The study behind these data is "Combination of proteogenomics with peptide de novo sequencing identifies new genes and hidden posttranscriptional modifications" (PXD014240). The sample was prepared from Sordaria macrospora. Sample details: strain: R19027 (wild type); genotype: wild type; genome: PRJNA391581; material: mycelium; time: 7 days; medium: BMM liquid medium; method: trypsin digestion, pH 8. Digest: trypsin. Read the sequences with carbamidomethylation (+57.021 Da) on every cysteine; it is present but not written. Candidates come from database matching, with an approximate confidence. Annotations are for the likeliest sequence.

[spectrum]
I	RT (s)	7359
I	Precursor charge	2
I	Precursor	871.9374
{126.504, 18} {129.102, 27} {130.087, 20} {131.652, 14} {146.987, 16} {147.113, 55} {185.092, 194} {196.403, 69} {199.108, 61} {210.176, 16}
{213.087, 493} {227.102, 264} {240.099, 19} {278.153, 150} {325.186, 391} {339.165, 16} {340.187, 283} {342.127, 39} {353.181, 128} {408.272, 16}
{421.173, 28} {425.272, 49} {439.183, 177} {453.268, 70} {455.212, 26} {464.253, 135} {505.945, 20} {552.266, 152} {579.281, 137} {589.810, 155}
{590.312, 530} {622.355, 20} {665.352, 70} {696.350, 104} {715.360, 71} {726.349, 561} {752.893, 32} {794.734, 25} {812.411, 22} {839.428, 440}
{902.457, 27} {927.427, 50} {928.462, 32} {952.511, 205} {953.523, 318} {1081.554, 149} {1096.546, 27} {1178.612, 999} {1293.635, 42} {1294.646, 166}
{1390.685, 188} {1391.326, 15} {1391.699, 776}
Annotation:
| m/z | ion |
|---|---|
| 147.113 | y_1 |
| 278.153 | y_2 |
| 464.253 | y_4 |
| 579.281 | y_5 |
| 726.349 | y_6 |
| 839.428 | y_7 |
| 952.511 | y_8 |
| 1081.554 | y_9 |
| 1178.612 | y_10 |
| 589.810 | y_10++ |
| 1293.635 | y_11 |
| 1390.685 | y_12 |
| 240.099 | b_3 |
| 353.181 | b_4 |
| 129.102 | y_1-H2O |
| 130.087 | y_1-NH3 |
| 325.186 | a_4 |
| 185.092 | int PD-CO |
| 199.108 | int PE-CO |
| 213.087 | int PD |
| 227.102 | int PE |
| 340.187 | int PEL |
| 342.127 | int DPE |
| 439.183 | int PDPE |
| 453.268 | int PELI |
| 455.212 | int DPEL |
| 552.266 | int PDPEL |
| 665.352 | int PDPELI |
| 715.360 | int PELIFD |
Best candidate: [Gln->pyro-Glu]-QGALPDPELIFDSVMK
Conf.: almost certain, 99%
Runners-up: none close
Formula: C79H123N17O25S | Share of listed intensity explained: 70% | Cleavages seen: 12 of 15 | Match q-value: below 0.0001 | Protein: Linoleate diol synthase (SMACR_09193, A0A8S9A3N1) | Residues: 210-225 | Measured neutral mass: 1741.860 Da